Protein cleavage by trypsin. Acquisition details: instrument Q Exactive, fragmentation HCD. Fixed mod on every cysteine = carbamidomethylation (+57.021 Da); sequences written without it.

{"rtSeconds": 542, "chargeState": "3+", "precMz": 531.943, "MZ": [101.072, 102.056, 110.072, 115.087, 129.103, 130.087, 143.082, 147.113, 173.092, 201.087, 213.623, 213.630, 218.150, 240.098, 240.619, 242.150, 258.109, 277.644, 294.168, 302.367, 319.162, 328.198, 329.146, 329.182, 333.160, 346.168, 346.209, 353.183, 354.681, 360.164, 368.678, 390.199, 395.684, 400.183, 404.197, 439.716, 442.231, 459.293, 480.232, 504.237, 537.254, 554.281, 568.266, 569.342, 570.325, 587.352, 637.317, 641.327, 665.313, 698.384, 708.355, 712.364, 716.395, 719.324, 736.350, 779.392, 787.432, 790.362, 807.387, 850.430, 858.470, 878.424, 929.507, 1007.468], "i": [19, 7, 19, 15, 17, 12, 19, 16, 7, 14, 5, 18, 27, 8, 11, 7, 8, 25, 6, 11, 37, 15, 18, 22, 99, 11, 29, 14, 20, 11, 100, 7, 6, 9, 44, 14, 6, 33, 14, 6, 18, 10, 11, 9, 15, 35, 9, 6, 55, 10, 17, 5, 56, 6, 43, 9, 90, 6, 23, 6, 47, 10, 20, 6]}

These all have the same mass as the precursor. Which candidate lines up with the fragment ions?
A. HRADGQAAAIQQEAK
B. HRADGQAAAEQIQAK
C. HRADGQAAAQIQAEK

B, peptide HRADGQAAAEQIQAK.

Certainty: secure, 99%
Interpreted peaks: 147.113 = y1, 218.150 = y2, 346.209 = y3, 459.293 = y4, 587.352 = y5, 716.395 = y6, 787.432 = y7, 858.470 = y8, 929.507 = y9, 294.168 = b2, 480.232 = b4, 240.619 = b4^2, 537.254 = b5, 665.313 = b6, 333.160 = b6^2, 736.350 = b7, 368.678 = b7^2, 807.387 = b8, 404.197 = b8^2, 878.424 = b9, 439.716 = b9^2, 1007.468 = b10, 504.237 = b10^2, 568.266 = b11^2, 129.103 = y1-18, 130.087 = y1-17, 328.198 = y3-18, 329.182 = y3-17, 570.325 = y5-17, 698.384 = y6-18, 719.324 = b7-17, 360.164 = b7-17^2, 790.362 = b8-17, 395.684 = b8-17^2, 637.317 = a6, 708.355 = a7, 779.392 = a8, 850.430 = a9, 115.087 = AA-28 internal, 143.082 = AA internal, 173.092 = AE-28 internal, 201.087 = AE internal, 240.098 = EQ-18 internal, 242.150 = QI internal, 258.109 = EQ internal, 329.146 = AEQ internal, 400.183 = AAEQ internal, 442.231 = AEQI internal, 101.072 = imm. Q, 102.056 = imm. E, 110.072 = imm. H